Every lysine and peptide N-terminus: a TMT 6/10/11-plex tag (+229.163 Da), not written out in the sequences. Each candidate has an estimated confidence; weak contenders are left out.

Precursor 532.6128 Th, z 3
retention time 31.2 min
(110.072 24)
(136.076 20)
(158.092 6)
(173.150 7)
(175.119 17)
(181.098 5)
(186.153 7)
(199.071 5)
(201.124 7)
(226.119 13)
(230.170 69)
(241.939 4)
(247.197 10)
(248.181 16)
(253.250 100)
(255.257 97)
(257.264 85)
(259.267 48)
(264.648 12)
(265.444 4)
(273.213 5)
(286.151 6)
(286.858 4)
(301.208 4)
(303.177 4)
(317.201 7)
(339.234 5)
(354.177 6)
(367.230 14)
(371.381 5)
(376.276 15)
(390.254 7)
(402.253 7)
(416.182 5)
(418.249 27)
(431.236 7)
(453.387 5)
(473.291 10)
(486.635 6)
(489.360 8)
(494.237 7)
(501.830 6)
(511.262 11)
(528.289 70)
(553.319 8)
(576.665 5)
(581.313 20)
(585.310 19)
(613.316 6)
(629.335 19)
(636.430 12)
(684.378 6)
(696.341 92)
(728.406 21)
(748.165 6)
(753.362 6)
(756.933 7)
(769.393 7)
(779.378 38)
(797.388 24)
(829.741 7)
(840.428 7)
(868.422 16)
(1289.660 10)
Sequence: STYDTAVTPQQR, probability 0.99
Modified residues: only the fixed ones | Molecular formula: C65[13C]4H111N18[15N]O24 | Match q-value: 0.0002 | Protein: Oleosin (KIW84_035287, A0A9D4Y0S6) | Location: 18-29 | Stretches of unproven order: none
Fragment ions: 136.076 = imm Y, 158.092 = y1-NH3+, 175.119 = y1+, 230.170 = whole tag, 264.648 = y4++, 286.151 = y2-NH3+, 303.177 = y2+, 317.201 = b1+, 354.177 = internal PQQ, 390.254 = a2+, 418.249 = b2+, 431.236 = y3+, 511.262 = y4-NH3+, 528.289 = y4+, 553.319 = a3+, 581.313 = b3+, 629.335 = y5+, 696.341 = b4+, 728.406 = y6+, 769.393 = a5+, 779.378 = b5-H2O+, 797.388 = b5+, 840.428 = a6+, 868.422 = b6+

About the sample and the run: Taxon: Lathyrus oleraceus subsp. oleraceus. Sample conditions: material: seed protein isolate. Digestion was done with trypsin. Tandem mass spectra were obtained on Q Exactive.